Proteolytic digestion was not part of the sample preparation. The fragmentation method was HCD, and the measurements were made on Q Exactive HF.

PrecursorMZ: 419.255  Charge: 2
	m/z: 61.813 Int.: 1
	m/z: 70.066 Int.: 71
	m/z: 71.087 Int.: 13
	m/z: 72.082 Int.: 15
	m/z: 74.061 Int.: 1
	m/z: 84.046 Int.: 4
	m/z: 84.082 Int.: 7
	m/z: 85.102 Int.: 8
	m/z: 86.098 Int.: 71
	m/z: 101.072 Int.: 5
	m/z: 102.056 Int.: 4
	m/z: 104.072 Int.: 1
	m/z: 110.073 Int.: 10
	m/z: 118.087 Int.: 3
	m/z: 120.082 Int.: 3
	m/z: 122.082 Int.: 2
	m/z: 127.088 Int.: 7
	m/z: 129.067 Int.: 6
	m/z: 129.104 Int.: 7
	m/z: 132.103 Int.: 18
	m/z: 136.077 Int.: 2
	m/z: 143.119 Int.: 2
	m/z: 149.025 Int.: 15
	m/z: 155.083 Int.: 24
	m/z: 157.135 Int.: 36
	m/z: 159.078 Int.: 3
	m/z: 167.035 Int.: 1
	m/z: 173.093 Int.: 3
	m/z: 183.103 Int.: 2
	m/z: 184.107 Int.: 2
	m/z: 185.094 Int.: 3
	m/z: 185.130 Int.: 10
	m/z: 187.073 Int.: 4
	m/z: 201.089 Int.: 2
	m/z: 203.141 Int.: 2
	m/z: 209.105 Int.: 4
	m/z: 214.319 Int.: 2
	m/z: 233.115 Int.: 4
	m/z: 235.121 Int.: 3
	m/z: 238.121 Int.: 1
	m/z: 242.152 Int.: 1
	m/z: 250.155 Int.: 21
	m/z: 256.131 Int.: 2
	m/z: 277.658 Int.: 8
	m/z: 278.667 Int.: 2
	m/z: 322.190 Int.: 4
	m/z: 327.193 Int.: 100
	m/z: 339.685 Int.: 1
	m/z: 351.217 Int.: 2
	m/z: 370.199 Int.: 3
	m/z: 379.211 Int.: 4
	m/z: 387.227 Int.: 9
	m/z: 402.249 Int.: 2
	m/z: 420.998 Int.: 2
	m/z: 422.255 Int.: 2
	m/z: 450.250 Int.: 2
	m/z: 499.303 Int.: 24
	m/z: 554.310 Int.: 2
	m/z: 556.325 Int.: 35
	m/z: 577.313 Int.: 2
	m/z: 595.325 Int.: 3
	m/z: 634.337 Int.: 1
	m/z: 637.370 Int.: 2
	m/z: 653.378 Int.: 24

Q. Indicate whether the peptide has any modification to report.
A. No.

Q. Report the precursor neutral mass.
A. 836.495 Da. Working: subtract the proton mass 1.00728 from the m/z, then multiply by 2.

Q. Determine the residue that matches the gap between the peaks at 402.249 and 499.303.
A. Subtraction gives 97.054, which matches the residue mass of proline (P) (97.053).

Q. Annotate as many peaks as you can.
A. [(118.087, "y1"), (402.249, "y4"), (499.303, "y5"), (250.155, "y5(2+)"), (556.325, "y6"), (278.667, "y6(2+)"), (653.378, "y7"), (327.193, "y7(2+)"), (185.130, "b2"), (157.135, "a2"), (127.088, "internal PG-CO"), (155.083, "internal PG"), (70.066, "P immonium"), (72.082, "V immonium"), (86.098, "L/I immonium")]

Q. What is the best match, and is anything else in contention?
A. ALPGPARGV, probability 85%; alternatively LAPGPLGRG, probability 15%
Likely interfering peptide: AGIAHPSAL, charge 2, m/z 418.74; its peaks: b2 129.067, y1 132.103, y2 203.141, b3 242.152, y4 387.227, b5 450.250, y6 595.325, b7 634.337